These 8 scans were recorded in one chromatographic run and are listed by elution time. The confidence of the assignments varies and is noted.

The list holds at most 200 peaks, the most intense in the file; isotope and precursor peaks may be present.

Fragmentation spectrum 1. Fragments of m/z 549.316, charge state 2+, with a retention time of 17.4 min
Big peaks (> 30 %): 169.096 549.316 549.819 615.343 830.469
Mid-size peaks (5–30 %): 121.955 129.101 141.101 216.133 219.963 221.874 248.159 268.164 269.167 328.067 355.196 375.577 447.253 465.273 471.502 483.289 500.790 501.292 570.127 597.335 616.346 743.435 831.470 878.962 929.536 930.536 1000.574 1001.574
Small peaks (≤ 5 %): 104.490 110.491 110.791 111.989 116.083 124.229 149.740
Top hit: no peptide assigned
Precursor neutral mass: 1096.617 Da

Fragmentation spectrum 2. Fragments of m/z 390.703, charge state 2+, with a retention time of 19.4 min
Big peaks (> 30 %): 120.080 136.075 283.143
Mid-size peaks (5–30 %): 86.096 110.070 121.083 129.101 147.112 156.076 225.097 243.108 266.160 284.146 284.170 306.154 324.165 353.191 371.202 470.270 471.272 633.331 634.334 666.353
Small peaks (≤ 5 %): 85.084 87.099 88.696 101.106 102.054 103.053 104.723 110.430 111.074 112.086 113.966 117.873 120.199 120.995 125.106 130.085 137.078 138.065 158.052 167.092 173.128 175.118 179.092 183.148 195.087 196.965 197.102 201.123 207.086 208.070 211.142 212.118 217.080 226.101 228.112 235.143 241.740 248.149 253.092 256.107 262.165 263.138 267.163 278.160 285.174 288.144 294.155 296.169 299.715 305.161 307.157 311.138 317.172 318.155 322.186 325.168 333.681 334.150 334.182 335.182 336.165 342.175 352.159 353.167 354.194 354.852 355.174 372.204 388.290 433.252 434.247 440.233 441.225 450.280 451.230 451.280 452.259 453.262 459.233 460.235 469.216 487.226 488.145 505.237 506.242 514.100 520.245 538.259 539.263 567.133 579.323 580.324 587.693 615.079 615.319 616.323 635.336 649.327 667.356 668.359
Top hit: no reliable match
Precursor neutral mass: 779.391 Da

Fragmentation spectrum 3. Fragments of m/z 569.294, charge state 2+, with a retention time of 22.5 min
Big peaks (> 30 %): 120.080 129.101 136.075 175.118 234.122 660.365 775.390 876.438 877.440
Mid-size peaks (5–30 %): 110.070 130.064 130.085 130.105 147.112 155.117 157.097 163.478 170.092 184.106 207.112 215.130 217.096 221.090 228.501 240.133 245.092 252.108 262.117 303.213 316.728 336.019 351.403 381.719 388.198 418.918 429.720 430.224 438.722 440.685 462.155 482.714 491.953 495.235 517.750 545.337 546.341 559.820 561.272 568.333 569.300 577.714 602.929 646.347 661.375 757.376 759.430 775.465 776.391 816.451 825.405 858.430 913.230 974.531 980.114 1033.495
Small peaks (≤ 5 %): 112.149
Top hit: YGTGIDVEKR (strong, 95%)
Molecular formula: C49H80N14O17 | Matched intensity: 13% | Cleavages seen: 6 of 9 | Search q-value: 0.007 | Precursor neutral mass: 1136.573 Da | Order taken from the database: Y1-G2, D6-E8
Fragment matches: 136.075 immonium Y; 175.118 y1; 646.347 y5; 303.213 y2; 816.451 y7; 221.090 b2; 759.430 y6

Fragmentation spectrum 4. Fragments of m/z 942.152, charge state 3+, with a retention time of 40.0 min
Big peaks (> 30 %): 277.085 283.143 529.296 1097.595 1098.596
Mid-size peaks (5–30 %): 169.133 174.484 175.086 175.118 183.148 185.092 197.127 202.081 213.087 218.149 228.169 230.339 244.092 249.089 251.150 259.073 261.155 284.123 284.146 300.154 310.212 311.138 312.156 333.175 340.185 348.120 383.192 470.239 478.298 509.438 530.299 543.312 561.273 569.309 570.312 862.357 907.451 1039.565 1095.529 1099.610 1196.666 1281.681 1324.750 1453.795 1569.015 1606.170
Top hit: no peptide assigned
Precursor neutral mass: 2823.434 Da

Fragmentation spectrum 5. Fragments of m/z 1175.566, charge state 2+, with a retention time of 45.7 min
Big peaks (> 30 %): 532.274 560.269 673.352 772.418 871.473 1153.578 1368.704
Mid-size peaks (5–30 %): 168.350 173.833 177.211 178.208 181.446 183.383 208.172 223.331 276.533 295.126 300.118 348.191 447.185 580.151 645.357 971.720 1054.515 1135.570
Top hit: not identified
Precursor neutral mass: 2349.117 Da

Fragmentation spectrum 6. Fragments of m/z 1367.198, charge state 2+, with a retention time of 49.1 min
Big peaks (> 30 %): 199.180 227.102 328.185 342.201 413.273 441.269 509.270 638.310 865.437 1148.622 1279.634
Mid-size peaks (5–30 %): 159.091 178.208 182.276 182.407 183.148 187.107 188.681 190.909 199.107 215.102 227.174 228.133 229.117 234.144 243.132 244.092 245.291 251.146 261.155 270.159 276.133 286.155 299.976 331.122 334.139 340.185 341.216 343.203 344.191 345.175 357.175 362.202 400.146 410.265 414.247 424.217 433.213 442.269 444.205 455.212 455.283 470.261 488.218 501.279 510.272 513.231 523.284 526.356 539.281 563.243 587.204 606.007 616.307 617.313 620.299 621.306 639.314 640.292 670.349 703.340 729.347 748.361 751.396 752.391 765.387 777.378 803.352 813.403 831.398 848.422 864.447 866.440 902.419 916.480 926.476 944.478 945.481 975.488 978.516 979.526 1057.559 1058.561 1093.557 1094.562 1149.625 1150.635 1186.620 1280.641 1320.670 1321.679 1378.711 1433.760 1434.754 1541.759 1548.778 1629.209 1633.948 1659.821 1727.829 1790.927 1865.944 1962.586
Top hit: LIDVLPELNGQYVWTQVQNVYNK (strong, 90%)
Molecular formula: C126H193N31O37 | Matched intensity: 33% | Cleavages seen: 12 of 22 | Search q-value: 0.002 | Precursor neutral mass: 2732.381 Da | Order taken from the database: L5-Q11, T15-Q16, Q18-N19, N22-K23
Fragment matches: 342.201 b3; 328.185 internal-IDV; 441.269 b4; 413.273 a4; 1279.634 y10; 199.180 a2; 227.174 b2; 340.185 internal-LPE; 1280.641 y10 13C; 424.217 y3; 1093.557 y9; 765.387 y6; 159.091 immonium W; 357.175 internal-ELN; 261.155 y2; 620.299 y5-NH3; 864.447 y7; 1378.711 y11; 442.269 b4 13C; 343.203 b3 13C; 621.306 y5-NH3 13C; 523.284 y4; 1541.759 y12; 975.488 y8-NH3; 748.361 y6-NH3

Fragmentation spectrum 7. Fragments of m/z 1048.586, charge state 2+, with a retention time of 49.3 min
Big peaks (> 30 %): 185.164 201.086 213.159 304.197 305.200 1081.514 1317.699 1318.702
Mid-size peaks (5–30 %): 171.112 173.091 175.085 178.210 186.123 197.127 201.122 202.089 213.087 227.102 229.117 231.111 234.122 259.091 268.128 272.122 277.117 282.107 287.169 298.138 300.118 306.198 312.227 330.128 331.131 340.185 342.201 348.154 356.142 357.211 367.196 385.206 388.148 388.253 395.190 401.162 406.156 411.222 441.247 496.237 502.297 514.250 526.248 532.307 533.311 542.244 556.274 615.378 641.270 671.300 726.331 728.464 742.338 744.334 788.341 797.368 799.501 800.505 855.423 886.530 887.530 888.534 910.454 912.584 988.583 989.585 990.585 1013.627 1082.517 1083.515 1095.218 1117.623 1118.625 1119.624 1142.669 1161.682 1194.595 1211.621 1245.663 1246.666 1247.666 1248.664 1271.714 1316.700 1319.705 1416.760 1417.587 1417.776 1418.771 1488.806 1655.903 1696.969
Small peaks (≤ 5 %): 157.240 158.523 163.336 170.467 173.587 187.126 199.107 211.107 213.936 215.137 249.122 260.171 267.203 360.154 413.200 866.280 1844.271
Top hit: no peptide assigned
Precursor neutral mass: 2095.157 Da

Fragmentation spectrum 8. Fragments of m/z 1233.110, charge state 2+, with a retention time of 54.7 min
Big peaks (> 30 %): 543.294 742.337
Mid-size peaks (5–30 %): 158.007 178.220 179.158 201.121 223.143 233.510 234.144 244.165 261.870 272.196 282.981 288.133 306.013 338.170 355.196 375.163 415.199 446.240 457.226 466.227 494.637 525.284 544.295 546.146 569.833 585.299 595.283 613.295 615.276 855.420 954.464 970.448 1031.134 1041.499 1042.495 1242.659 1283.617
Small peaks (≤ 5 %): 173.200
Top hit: unassigned
Precursor neutral mass: 2464.205 Da

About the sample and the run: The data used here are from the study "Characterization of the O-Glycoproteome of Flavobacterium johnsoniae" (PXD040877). The biological material was derived from Flavobacterium johnsoniae UW101. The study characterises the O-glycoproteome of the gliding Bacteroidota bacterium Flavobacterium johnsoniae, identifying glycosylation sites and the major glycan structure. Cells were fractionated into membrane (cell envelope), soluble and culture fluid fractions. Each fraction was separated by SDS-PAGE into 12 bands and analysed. Sample details: strain: UW101; material: soluble fraction; extract: SDS-PAGE gel bands, trypsin digest. Proteins were cut into peptides with trypsin. Measured on Orbitrap Fusion Lumos.